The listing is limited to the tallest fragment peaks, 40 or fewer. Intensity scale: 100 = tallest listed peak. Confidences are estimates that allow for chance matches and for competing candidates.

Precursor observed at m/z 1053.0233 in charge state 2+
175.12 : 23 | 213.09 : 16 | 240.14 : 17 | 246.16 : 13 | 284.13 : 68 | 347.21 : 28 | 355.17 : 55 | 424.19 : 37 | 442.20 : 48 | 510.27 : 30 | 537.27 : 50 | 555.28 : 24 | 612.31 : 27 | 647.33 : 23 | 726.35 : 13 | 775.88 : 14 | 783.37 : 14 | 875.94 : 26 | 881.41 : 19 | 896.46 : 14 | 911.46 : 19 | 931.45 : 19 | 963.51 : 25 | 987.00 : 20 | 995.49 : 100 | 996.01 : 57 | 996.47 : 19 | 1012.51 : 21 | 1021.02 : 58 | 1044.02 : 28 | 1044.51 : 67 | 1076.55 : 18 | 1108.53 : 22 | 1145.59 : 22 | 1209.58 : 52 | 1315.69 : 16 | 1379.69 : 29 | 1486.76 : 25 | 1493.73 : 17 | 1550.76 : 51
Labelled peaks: y1 +R at 175.12 | y2 +A at 246.16 | y3 +T at 347.21 | y4 +Y at 510.27 | y5 +H at 647.33 | y7 +SM(ox) at 881.41 | y9 +IN at 1108.53 | y10 +T at 1209.58 | y12 +GL at 1379.69 | y13 +N at 1493.73 | y14 +G at 1550.76 | y14^2 at 775.88 | y16^2 +SL at 875.94 | y17^2 +A at 911.46 | b2 +DP at 213.09 | b3 +A at 284.13 | b4 +A at 355.17 | b5 +S at 442.20 | b6 +L at 555.28 | b7 +G at 612.31 | b8 +N at 726.35 | b9 +G at 783.37 | b10 +L at 896.46 | y8-64 at 931.45 | y10-64 at 1145.59 | y12-64 at 1315.69 | y14-64 at 1486.76 | y19-17^2 at 987.00 | b5-18 at 424.19 | b6-18 at 537.27 | precursor-64^2 at 1021.02 | precursor-18^2 at 1044.02 | precursor-17^2 at 1044.51 | int. PAA at 240.14
Proposed peptide: DPAASLGNGLTINSM(ox)HYTAR
Assignment confidence: 99%
Mods: oxidation on M15
Calculated monoisotopic mass: 2104.0008 Da
Precursor mass error: +14.9 ppm
Matched intensity: 81%
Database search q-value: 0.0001
From protein: Arginine deiminase (arcA, A0AAW9JM70)
Organism: Carnobacterium maltaromaticum
Order taken from the database: D1-P2, I12-N13, S14-M15

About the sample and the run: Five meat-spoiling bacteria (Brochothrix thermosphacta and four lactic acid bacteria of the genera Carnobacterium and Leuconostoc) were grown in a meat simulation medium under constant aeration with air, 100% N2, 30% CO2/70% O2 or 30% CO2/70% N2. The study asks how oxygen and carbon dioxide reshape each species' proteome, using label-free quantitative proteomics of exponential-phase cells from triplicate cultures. The sample: material: bacterial cells; medium: meat simulation medium; time: exponential growth phase. The proteins underwent trypsin digestion. Acquisition: HCD on Q Exactive HF-X.